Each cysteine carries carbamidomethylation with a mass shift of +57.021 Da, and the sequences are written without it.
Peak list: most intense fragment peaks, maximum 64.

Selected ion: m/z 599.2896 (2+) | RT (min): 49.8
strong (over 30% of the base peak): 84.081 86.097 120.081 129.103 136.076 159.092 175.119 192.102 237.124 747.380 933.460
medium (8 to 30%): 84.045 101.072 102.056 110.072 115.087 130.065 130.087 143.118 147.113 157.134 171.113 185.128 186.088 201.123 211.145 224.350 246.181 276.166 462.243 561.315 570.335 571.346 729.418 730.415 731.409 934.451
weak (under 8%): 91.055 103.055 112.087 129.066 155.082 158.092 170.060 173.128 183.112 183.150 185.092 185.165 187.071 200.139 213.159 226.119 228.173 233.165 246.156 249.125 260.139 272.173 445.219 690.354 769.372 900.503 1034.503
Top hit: YTWGEVWTR
ID confidence: secure
Not ruled out: none
Mods: none
Theoretical neutral mass: 1196.5615 Da
Precursor mass error: +2.7 ppm
Cleavages seen: 8 of 8
Observed mass: 1196.565 Da
Ion assignments: 175.119 is y_1, 276.166 is y_2, 462.243 is y_3, 561.315 is y_4, 690.354 is y_5, 747.380 is y_6, 933.460 is y_7, 1034.503 is y_8, 158.092 is y_1-NH3, 445.219 is y_3-NH3, 237.124 is a_2, 84.045 is imm E-H2O, 102.056 is imm E, 112.087 is imm R-NH3, 136.076 is imm Y, 159.092 is imm W

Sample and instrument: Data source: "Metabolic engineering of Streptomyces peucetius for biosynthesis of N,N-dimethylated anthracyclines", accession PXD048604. The sample is from Streptomyces peucetius subsp. caesius. Enzyme: trypsin. Acquisition: HCD on Q Exactive HF.